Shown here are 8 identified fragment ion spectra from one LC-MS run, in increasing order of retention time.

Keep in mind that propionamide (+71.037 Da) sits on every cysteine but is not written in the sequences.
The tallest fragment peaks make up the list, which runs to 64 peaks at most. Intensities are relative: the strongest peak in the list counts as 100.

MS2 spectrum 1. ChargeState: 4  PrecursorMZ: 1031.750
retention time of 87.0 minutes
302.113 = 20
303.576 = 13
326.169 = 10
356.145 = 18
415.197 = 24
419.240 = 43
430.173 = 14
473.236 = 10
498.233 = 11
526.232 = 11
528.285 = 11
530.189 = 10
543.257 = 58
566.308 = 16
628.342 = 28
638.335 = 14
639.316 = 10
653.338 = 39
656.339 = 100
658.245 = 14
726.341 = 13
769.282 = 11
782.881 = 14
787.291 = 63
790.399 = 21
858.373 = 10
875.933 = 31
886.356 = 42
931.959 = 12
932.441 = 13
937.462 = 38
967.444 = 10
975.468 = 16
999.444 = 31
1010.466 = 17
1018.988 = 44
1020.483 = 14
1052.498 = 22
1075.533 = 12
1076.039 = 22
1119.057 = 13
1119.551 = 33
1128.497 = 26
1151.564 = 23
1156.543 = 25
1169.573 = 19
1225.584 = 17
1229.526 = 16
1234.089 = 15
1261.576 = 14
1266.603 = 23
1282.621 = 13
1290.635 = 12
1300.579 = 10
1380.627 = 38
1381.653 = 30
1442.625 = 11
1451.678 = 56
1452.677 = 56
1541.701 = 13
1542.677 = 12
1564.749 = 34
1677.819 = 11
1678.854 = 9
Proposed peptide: LQWDIPEECQEVIETSLSSANLLANDVDFHSFPFR via the M+3 peak [99%]
Elemental formula: C184H274N46O60S | Theoretical neutral mass: 4119.9524 Da | Intensity explained: 75% | Backbone bonds with an ion: 23 of 34
Peak assignments:
302.113 = 20 internal-WD
303.576 = 13 unassigned
326.169 = 10 internal-DIP
356.145 = 18 internal-PEE
415.197 = 24 internal-WDI
419.240 = 43 y3
430.173 = 14 internal-QWD
473.236 = 10 unassigned
498.233 = 11 unassigned
526.232 = 11 b4-NH3
528.285 = 11 unassigned
530.189 = 10 internal-PEEC
543.257 = 58 b4
566.308 = 16 y4
628.342 = 28 a5
638.335 = 14 b5-H2O
639.316 = 10 b5-NH3
653.338 = 39 y5
656.339 = 100 b5
658.245 = 14 internal-PEECQ
726.341 = 13 y12 2+
769.282 = 11 unassigned
782.881 = 14 y13 2+
787.291 = 63 internal-PEECQE
790.399 = 21 y6
858.373 = 10 unassigned
875.933 = 31 unassigned
886.356 = 42 unassigned
931.959 = 12 y16 2+
932.441 = 13 unassigned
937.462 = 38 y7
967.444 = 10 unassigned
975.468 = 16 y17 2+
999.444 = 31 unassigned
1010.466 = 17 y18-NH3 2+
1018.988 = 44 y18 2+
1020.483 = 14 unassigned
1052.498 = 22 y8
1075.533 = 12 y19 2+
1076.039 = 22 y19 2+ isotope
1119.057 = 13 y20 2+
1119.551 = 33 y20 2+ isotope
1128.497 = 26 unassigned
1151.564 = 23 y9
1156.543 = 25 unassigned
1169.573 = 19 y21 2+
1225.584 = 17 y22-NH3 2+
1229.526 = 16 unassigned
1234.089 = 15 y22 2+
1261.576 = 14 unassigned
1266.603 = 23 y10
1282.621 = 13 unassigned
1290.635 = 12 y23 2+
1300.579 = 10 unassigned
1380.627 = 38 y11
1381.653 = 30 unassigned
1442.625 = 11 b11
1451.678 = 56 y12
1452.677 = 56 y12 isotope
1541.701 = 13 b12
1542.677 = 12 unassigned
1564.749 = 34 y13
1677.819 = 11 y14
1678.854 = 9 unassigned

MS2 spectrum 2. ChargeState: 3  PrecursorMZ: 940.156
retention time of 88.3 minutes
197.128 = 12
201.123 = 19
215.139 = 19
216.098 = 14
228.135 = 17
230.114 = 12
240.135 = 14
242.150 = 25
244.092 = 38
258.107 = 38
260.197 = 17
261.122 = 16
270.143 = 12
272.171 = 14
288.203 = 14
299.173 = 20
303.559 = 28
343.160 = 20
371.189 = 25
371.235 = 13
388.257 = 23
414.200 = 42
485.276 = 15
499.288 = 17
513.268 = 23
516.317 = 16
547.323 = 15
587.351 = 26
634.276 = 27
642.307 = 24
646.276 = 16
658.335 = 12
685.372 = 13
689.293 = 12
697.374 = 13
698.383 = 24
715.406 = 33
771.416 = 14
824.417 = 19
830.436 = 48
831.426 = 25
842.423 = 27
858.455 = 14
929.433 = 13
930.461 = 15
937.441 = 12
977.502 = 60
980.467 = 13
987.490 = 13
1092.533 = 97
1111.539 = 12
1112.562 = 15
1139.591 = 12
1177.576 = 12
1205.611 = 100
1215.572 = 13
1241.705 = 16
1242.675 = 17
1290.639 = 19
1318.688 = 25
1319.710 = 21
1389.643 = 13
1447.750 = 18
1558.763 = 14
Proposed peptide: AVQDVESLSSLIQEILDFDQAQQIK via the M+1 peak [99%]
Elemental formula: C123H201N31O44 | Theoretical neutral mass: 2816.4444 Da | Intensity explained: 64% | Backbone bonds with an ion: 17 of 24
Peak assignments:
197.128 = 12 unassigned
201.123 = 19 internal-SL
215.139 = 19 unassigned
216.098 = 14 internal-QD-CO
228.135 = 17 internal-VQ
230.114 = 12 internal-QE-CO
240.135 = 14 unassigned
242.150 = 25 internal-IQ
244.092 = 38 internal-QD
258.107 = 38 internal-QE
260.197 = 17 y2
261.122 = 16 unassigned
270.143 = 12 unassigned
272.171 = 14 unassigned
288.203 = 14 unassigned
299.173 = 20 b3
303.559 = 28 unassigned
343.160 = 20 internal-VQD
371.189 = 25 unassigned
371.235 = 13 y3-NH3
388.257 = 23 y3
414.200 = 42 b4
485.276 = 15 unassigned
499.288 = 17 y4-NH3
513.268 = 23 b5
516.317 = 16 y4
547.323 = 15 unassigned
587.351 = 26 y5
634.276 = 27 unassigned
642.307 = 24 b6
646.276 = 16 unassigned
658.335 = 12 unassigned
685.372 = 13 unassigned
689.293 = 12 unassigned
697.374 = 13 unassigned
698.383 = 24 y6-NH3
715.406 = 33 y6
771.416 = 14 unassigned
824.417 = 19 b8-H2O
830.436 = 48 y7
831.426 = 25 unassigned
842.423 = 27 b8
858.455 = 14 unassigned
929.433 = 13 unassigned
930.461 = 15 unassigned
937.441 = 12 unassigned
977.502 = 60 y8
980.467 = 13 unassigned
987.490 = 13 unassigned
1092.533 = 97 y9
1111.539 = 12 unassigned
1112.562 = 15 b11-NH3
1139.591 = 12 unassigned
1177.576 = 12 unassigned
1205.611 = 100 y10
1215.572 = 13 unassigned
1241.705 = 16 unassigned
1242.675 = 17 b12
1290.639 = 19 unassigned
1318.688 = 25 y11
1319.710 = 21 unassigned
1389.643 = 13 unassigned
1447.750 = 18 y12
1558.763 = 14 y13-NH3

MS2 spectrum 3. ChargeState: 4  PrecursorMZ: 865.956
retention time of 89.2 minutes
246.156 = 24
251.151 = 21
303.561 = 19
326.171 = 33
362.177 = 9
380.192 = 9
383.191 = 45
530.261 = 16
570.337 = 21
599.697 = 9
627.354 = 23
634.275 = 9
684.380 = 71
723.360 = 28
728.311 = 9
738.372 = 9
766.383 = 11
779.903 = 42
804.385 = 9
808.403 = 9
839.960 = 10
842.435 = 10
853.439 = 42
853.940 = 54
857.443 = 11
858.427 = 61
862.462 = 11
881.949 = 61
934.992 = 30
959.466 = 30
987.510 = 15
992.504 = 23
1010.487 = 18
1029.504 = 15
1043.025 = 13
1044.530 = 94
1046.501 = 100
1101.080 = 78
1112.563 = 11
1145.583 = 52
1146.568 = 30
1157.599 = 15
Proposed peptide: HIENPSAAELVHFLFGPLDLIVSTCGGPNIAR via the M+2 peak [99%]
Elemental formula: C156H244N42O45S | Theoretical neutral mass: 3457.7816 Da | Intensity explained: 76% | Backbone bonds with an ion: 16 of 31
Peak assignments:
246.156 = 24 y2
251.151 = 21 b2
303.561 = 19 unassigned
326.171 = 33 internal-PLD
362.177 = 9 b3-H2O
380.192 = 9 b3
383.191 = 45 internal-GPLD
530.261 = 16 unassigned
570.337 = 21 y5
599.697 = 9 unassigned
627.354 = 23 y6
634.275 = 9 unassigned
684.380 = 71 y7
723.360 = 28 b13 2+
728.311 = 9 unassigned
738.372 = 9 unassigned
766.383 = 11 unassigned
779.903 = 42 b14 2+
804.385 = 9 unassigned
808.403 = 9 unassigned
839.960 = 10 y16-H2O 2+
842.435 = 10 unassigned
853.439 = 42 b15 2+
853.940 = 54 b15 2+ isotope
857.443 = 11 unassigned
858.427 = 61 y8
862.462 = 11 unassigned
881.949 = 61 b16 2+
934.992 = 30 unassigned
959.466 = 30 y9
987.510 = 15 unassigned
992.504 = 23 unassigned
1010.487 = 18 unassigned
1029.504 = 15 unassigned
1043.025 = 13 unassigned
1044.530 = 94 b19 2+
1046.501 = 100 y10
1101.080 = 78 b20 2+
1112.563 = 11 unassigned
1145.583 = 52 y11
1146.568 = 30 unassigned
1157.599 = 15 b21 2+

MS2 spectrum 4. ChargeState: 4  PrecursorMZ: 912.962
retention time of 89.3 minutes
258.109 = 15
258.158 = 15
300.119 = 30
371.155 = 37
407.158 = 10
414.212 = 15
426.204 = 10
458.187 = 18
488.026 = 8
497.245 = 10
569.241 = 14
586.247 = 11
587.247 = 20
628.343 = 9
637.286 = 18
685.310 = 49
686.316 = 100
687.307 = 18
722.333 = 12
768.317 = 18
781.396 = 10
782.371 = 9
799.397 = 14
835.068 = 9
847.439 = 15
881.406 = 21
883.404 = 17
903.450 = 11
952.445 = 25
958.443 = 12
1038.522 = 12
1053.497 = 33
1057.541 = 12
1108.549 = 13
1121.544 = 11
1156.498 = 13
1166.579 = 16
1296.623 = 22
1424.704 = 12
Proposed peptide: WVQTLSDQVQEELLNTQVIQELTALMEETMK via the M+1 peak [85%]; or something else [15%]
Elemental formula: C158H259N39O55S2 | Theoretical neutral mass: 3646.8110 Da | Intensity explained: 30% | Backbone bonds with an ion: 9 of 30
Peak assignments:
258.109 = 15 unassigned
258.158 = 15 a2
300.119 = 30 unassigned
371.155 = 37 unassigned
407.158 = 10 unassigned
414.212 = 15 b3
426.204 = 10 unassigned
458.187 = 18 unassigned
488.026 = 8 unassigned
497.245 = 10 b4-H2O
569.241 = 14 unassigned
586.247 = 11 unassigned
587.247 = 20 unassigned
628.343 = 9 b5
637.286 = 18 y5
685.310 = 49 unassigned
686.316 = 100 unassigned
687.307 = 18 unassigned
722.333 = 12 unassigned
768.317 = 18 y6
781.396 = 10 unassigned
782.371 = 9 unassigned
799.397 = 14 unassigned
835.068 = 9 unassigned
847.439 = 15 unassigned
881.406 = 21 y7
883.404 = 17 unassigned
903.450 = 11 unassigned
952.445 = 25 y8
958.443 = 12 unassigned
1038.522 = 12 unassigned
1053.497 = 33 y9
1057.541 = 12 b9
1108.549 = 13 unassigned
1121.544 = 11 unassigned
1156.498 = 13 unassigned
1166.579 = 16 y10
1296.623 = 22 b11-H2O
1424.704 = 12 unassigned

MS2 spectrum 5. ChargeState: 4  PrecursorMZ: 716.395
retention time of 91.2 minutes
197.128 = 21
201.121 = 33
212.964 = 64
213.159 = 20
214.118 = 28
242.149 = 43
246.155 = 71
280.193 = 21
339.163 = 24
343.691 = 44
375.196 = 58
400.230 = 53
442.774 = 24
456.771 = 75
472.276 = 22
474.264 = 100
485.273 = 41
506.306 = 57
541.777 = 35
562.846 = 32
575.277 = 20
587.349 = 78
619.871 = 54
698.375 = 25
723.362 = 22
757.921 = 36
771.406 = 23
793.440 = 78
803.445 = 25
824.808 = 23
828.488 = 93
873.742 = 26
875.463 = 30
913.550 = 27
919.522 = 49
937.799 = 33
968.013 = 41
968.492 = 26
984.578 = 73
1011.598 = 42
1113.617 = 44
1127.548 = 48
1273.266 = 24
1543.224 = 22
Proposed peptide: LHNIHALLVIGGFEAYEGVLQLVEAR via the M+1 peak [99%]
Elemental formula: C132H209N35O36 | Theoretical neutral mass: 2860.5599 Da | Intensity explained: 61% | Backbone bonds with an ion: 16 of 25
Peak assignments:
197.128 = 21 unassigned
201.121 = 33 unassigned
212.964 = 64 unassigned
213.159 = 20 internal-LV
214.118 = 28 unassigned
242.149 = 43 internal-LQ
246.155 = 71 y2
280.193 = 21 unassigned
339.163 = 24 unassigned
343.691 = 44 b6 2+
375.196 = 58 y3
400.230 = 53 b7 2+
442.774 = 24 unassigned
456.771 = 75 b8 2+
472.276 = 22 unassigned
474.264 = 100 y4
485.273 = 41 unassigned
506.306 = 57 b9 2+
541.777 = 35 unassigned
562.846 = 32 b10 2+
575.277 = 20 unassigned
587.349 = 78 y5
619.871 = 54 b12 2+
698.375 = 25 y6-NH3
723.362 = 22 unassigned
757.921 = 36 b14 2+
771.406 = 23 unassigned
793.440 = 78 b15 2+
803.445 = 25 unassigned
824.808 = 23 unassigned
828.488 = 93 y7
873.742 = 26 unassigned
875.463 = 30 unassigned
913.550 = 27 unassigned
919.522 = 49 unassigned
937.799 = 33 unassigned
968.013 = 41 b18 2+
968.492 = 26 unassigned
984.578 = 73 y9
1011.598 = 42 b9
1113.617 = 44 y10
1127.548 = 48 unassigned
1273.266 = 24 unassigned
1543.224 = 22 unassigned

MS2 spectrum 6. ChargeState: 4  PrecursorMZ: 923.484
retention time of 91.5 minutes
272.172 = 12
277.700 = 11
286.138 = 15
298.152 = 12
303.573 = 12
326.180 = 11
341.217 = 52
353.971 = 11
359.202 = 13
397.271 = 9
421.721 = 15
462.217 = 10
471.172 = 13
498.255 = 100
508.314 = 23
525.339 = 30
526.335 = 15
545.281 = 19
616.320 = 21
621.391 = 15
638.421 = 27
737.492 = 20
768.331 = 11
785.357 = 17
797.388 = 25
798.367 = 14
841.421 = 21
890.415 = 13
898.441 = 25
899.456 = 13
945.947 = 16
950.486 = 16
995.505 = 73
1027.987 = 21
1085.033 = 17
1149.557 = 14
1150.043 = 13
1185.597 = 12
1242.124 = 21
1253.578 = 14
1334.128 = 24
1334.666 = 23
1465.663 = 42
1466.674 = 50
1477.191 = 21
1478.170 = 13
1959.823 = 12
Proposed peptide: NLLLALVGEVGELAELFQWKPDEEPGPQAWSPR via the M+2 peak [98%]
Elemental formula: C170H258N42O50 | Theoretical neutral mass: 3687.8937 Da | Intensity explained: 68% | Backbone bonds with an ion: 17 of 32
Peak assignments:
272.172 = 12 y2
277.700 = 11 unassigned
286.138 = 15 internal-VGE
298.152 = 12 unassigned
303.573 = 12 unassigned
326.180 = 11 unassigned
341.217 = 52 b3
353.971 = 11 unassigned
359.202 = 13 y3
397.271 = 9 unassigned
421.721 = 15 unassigned
462.217 = 10 unassigned
471.172 = 13 internal-PDEE
498.255 = 100 y9 2+
508.314 = 23 b5-NH3
525.339 = 30 b5
526.335 = 15 unassigned
545.281 = 19 y4
616.320 = 21 y5
621.391 = 15 b6-NH3
638.421 = 27 b6
737.492 = 20 b7
768.331 = 11 unassigned
785.357 = 17 unassigned
797.388 = 25 y14 2+
798.367 = 14 unassigned
841.421 = 21 y7
890.415 = 13 y15 2+
898.441 = 25 y8
899.456 = 13 unassigned
945.947 = 16 y16-NH3 2+
950.486 = 16 unassigned
995.505 = 73 y9
1027.987 = 21 y17 2+
1085.033 = 17 unassigned
1149.557 = 14 unassigned
1150.043 = 13 unassigned
1185.597 = 12 unassigned
1242.124 = 21 unassigned
1253.578 = 14 y11
1334.128 = 24 y23 2+
1334.666 = 23 unassigned
1465.663 = 42 y13
1466.674 = 50 y13 isotope
1477.191 = 21 unassigned
1478.170 = 13 unassigned
1959.823 = 12 unassigned

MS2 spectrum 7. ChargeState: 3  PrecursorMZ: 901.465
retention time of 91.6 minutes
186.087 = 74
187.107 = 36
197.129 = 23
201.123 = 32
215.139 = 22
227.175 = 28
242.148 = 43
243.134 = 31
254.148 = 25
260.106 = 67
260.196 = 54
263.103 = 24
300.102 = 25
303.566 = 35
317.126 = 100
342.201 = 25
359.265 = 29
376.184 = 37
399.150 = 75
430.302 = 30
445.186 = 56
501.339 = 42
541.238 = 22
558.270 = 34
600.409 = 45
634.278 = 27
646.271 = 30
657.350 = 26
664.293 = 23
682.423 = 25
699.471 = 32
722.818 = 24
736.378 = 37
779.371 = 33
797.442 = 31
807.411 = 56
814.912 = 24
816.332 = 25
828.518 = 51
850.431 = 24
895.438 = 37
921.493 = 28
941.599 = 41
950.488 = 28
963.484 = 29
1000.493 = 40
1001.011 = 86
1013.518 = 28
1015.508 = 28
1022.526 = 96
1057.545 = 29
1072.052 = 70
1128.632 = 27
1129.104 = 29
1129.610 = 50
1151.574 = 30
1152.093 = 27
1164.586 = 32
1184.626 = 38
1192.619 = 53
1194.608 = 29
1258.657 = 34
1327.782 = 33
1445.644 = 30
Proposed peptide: NAMQIVGFMDHEAESVLEVVAAVLK via the M+2 peak [99%]
Elemental formula: C119H194N30O37S2 | Theoretical neutral mass: 2699.3663 Da | Intensity explained: 49% | Backbone bonds with an ion: 16 of 24
Peak assignments:
186.087 = 74 b2
187.107 = 36 internal-SV
197.129 = 23 unassigned
201.123 = 32 unassigned
215.139 = 22 internal-LE-CO
227.175 = 28 unassigned
242.148 = 43 internal-QI
243.134 = 31 internal-LE
254.148 = 25 unassigned
260.106 = 67 internal-MQ
260.196 = 54 y2
263.103 = 24 unassigned
300.102 = 25 b3-NH3
303.566 = 35 unassigned
317.126 = 100 b3
342.201 = 25 internal-VLE
359.265 = 29 y3
376.184 = 37 unassigned
399.150 = 75 unassigned
430.302 = 30 y4
445.186 = 56 b4
501.339 = 42 y5
541.238 = 22 b5-NH3
558.270 = 34 b5
600.409 = 45 y6
634.278 = 27 unassigned
646.271 = 30 unassigned
657.350 = 26 unassigned
664.293 = 23 unassigned
682.423 = 25 unassigned
699.471 = 32 y7
722.818 = 24 b13 2+
736.378 = 37 unassigned
779.371 = 33 unassigned
797.442 = 31 y15 2+
807.411 = 56 unassigned
814.912 = 24 unassigned
816.332 = 25 unassigned
828.518 = 51 y8
850.431 = 24 unassigned
895.438 = 37 unassigned
921.493 = 28 unassigned
941.599 = 41 y9
950.488 = 28 unassigned
963.484 = 29 unassigned
1000.493 = 40 unassigned
1001.011 = 86 unassigned
1013.518 = 28 y19-H2O 2+
1015.508 = 28 unassigned
1022.526 = 96 y19 2+
1057.545 = 29 unassigned
1072.052 = 70 y20 2+
1128.632 = 27 unassigned
1129.104 = 29 unassigned
1129.610 = 50 unassigned
1151.574 = 30 unassigned
1152.093 = 27 unassigned
1164.586 = 32 unassigned
1184.626 = 38 unassigned
1192.619 = 53 y22 2+
1194.608 = 29 unassigned
1258.657 = 34 unassigned
1327.782 = 33 y13
1445.644 = 30 unassigned

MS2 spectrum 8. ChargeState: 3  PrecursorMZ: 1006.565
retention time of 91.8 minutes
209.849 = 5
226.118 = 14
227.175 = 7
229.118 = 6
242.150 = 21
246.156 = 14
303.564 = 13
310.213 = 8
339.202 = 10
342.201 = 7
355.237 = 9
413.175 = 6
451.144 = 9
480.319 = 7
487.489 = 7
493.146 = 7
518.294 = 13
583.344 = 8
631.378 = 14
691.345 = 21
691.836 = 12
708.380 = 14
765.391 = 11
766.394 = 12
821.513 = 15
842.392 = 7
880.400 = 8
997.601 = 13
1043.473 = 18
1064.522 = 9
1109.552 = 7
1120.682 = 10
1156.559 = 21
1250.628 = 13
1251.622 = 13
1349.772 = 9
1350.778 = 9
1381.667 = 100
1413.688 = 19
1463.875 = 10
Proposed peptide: VAALYLPLVGIILDALPQLYDFTAAEAR via the M+1 peak [90%]
Elemental formula: C143H226N32O39 | Theoretical neutral mass: 3015.6685 Da | Intensity explained: 62% | Backbone bonds with an ion: 11 of 27
Peak assignments:
209.849 = 5 unassigned
226.118 = 14 internal-PQ
227.175 = 7 internal-II
229.118 = 6 internal-LD
242.150 = 21 b3
246.156 = 14 y2
303.564 = 13 unassigned
310.213 = 8 internal-PLV
339.202 = 10 internal-LPQ
342.201 = 7 internal-ILD
355.237 = 9 b4
413.175 = 6 unassigned
451.144 = 9 unassigned
480.319 = 7 internal-PLVGI
487.489 = 7 unassigned
493.146 = 7 unassigned
518.294 = 13 b5
583.344 = 8 unassigned
631.378 = 14 b6
691.345 = 21 y12 2+
691.836 = 12 unassigned
708.380 = 14 unassigned
765.391 = 11 y7
766.394 = 12 y7 isotope
821.513 = 15 unassigned
842.392 = 7 unassigned
880.400 = 8 y8
997.601 = 13 b10
1043.473 = 18 y9
1064.522 = 9 unassigned
1109.552 = 7 unassigned
1120.682 = 10 unassigned
1156.559 = 21 y10
1250.628 = 13 unassigned
1251.622 = 13 unassigned
1349.772 = 9 unassigned
1350.778 = 9 unassigned
1381.667 = 100 y12
1413.688 = 19 unassigned
1463.875 = 10 unassigned

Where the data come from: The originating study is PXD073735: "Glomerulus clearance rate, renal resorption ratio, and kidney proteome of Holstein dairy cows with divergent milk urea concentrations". The specimen is from Bos taurus. Conditions of this sample: strain: German Holstein; material: kidney cortex and medulla; medium: total mixed ration, 15% crude protein. The protease used was trypsin. Spectra from Q Exactive HF.